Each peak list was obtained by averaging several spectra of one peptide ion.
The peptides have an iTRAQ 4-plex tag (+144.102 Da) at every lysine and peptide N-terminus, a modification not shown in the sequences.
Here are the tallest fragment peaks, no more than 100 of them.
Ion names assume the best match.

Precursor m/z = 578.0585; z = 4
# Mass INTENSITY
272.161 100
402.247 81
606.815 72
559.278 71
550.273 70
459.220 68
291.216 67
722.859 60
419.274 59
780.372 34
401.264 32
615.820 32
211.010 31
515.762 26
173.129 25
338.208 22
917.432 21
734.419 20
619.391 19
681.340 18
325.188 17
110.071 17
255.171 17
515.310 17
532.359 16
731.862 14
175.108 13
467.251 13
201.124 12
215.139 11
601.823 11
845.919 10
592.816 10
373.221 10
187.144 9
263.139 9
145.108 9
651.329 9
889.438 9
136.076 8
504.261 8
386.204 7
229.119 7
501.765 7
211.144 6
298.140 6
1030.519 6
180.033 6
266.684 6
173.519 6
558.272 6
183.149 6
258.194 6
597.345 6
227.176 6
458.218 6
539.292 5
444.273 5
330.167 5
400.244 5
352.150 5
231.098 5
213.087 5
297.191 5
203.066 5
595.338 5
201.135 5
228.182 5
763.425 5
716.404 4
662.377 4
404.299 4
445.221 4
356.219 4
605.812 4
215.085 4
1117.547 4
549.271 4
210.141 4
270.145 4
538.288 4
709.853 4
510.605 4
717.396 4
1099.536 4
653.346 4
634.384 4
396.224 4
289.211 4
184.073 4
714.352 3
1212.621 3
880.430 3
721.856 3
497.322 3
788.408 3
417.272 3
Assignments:
110.071,immonium H
145.108,intact tag
173.129,internal-IS-CO
187.144,internal-TL-CO
201.124,internal-IS
203.066,internal-DS
210.141,y2++
215.139,internal-TL
229.119,internal-LD
258.194,b1
266.684,y3++
291.216,y1
330.167,internal-TLD
373.221,b2
401.264,y2-H2O
402.247,y2-NH3
419.274,y2
459.220,b6++
504.261,b3
515.762,b7++
532.359,y3
550.273,b8-H2O++
559.278,b8++
606.815,b9-H2O++
615.820,b9++
619.391,y4
651.329,b4
681.340,b10++
716.404,y5-H2O
717.396,y5-NH3
722.859,b11-H2O++
731.862,b11++
734.419,y5
780.372,b5
788.408,b12++
845.919,b13++
880.430,b14-H2O++
889.438,b14++
917.432,b6
1030.519,b7
1099.536,b8-H2O
1117.547,b8
1212.621,b9-H2O
Putative peptide: LDMFEHISLMTLDSLQK (high)
Modifications: only the fixed ones | Chemical formula: C97[13C]6H169N23[15N]2O30S2 | Intensity explained: 68% | Bond coverage: 16 of 16

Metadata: This one is from Plasmodium falciparum. Fragmentation | HCD.